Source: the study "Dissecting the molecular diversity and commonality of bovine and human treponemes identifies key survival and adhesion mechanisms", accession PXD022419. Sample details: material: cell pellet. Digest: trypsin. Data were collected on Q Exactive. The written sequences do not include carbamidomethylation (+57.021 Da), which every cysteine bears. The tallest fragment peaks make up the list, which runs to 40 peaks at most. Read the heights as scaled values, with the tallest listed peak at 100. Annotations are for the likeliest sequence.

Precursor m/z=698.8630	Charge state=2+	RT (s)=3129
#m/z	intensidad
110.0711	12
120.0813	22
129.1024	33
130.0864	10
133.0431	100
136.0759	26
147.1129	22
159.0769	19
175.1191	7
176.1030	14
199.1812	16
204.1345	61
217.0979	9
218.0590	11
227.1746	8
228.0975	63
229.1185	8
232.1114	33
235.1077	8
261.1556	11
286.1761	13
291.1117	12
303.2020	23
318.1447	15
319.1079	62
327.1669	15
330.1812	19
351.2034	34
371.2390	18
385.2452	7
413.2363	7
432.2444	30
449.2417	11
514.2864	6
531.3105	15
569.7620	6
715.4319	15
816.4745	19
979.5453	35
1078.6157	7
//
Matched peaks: [(147.1129, "y1 +K"), (204.1345, "y2 +G"), (303.2020, "y3 +V"), (432.2444, "y4 +E"), (531.3105, "y5 +V"), (715.4319, "y7 +AL"), (816.4745, "y8 +T"), (979.5453, "y9 +Y"), (1078.6157, "y10 +V"), (159.0769, "b2 +TG"), (319.1079, "b3 +C"), (129.1024, "y1-18"), (130.0864, "y1-17"), (286.1761, "y3-17"), (514.2864, "y5-17"), (291.1117, "a3"), (218.0590, "int(GC)"), (229.1185, "int(VE)"), (385.2452, "int(TALV)"), (413.2363, "int(ALVE)"), (449.2417, "int(YTAL)"), (133.0431, "Imm-C(cam)"), (136.0759, "Imm-Y")]
Sequences that fit:
1. TGCVYTALVEVGK: 99%
Modified residues: only the fixed ones | Formula: C61H101N15O20S | Monoisotopic mass: 1395.7068 Da | Share of listed intensity explained: 64% | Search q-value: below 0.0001 | Order taken from the database: T1-G2, A7-L8